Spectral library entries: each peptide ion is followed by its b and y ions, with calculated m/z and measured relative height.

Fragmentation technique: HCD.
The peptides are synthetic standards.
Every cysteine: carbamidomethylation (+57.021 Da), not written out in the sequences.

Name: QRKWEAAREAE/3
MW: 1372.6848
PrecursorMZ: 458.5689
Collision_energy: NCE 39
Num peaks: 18
148.06 32 y1
219.10 5 y2
285.17 26 b2
300.17 9 b4^2
348.14 1 y3
364.70 4 b5^2
413.26 35 b3
504.24 13 y4
513.78 6 b8^2
575.28 55 y5
578.30 8 b9^2
599.34 7 b4
613.82 3 b10^2
646.32 100 y6
728.38 3 b5
775.36 34 y7
870.46 2 b7
961.44 5 y8

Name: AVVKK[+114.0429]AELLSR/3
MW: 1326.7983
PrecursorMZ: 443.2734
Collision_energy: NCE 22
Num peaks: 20
171.11 19 b2
175.12 2 y1
244.66 1 y4^2
262.15 6 y2
270.18 2 b3
320.71 1 b5^2
356.23 3 b6^2
375.24 14 y3
420.75 4 b7^2
465.77 2 y7^2
477.29 3 b8^2
488.32 17 y4
529.82 16 y8^2
579.35 100 y9^2
617.36 11 y5
628.89 7 y10^2
688.40 3 y6
711.45 1 b6
840.49 1 b7
930.54 2 y7

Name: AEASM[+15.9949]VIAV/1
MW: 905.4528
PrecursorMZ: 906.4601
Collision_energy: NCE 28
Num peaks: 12
189.12 2 y2
201.09 6 b2
272.12 11 b3
302.21 2 y3
359.16 8 b4
401.28 1 y4
506.19 44 b5
548.31 2 y5
605.26 100 b6
635.34 1 y6
718.34 45 b7
789.38 21 b8

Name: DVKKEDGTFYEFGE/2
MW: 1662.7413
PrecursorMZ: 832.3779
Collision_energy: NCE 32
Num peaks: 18
148.06 67 y1
205.08 100 y2
215.10 34 b2
343.20 5 b3
352.15 89 y3
481.19 6 y4
510.75 8 b9^2
592.29 11 b10^2
600.34 18 b5
644.26 6 y5
656.81 21 b11^2
715.36 24 b6
730.34 12 b12^2
772.38 10 b7
873.43 20 b8
1020.50 21 b9
1183.56 17 b10
1312.61 25 b11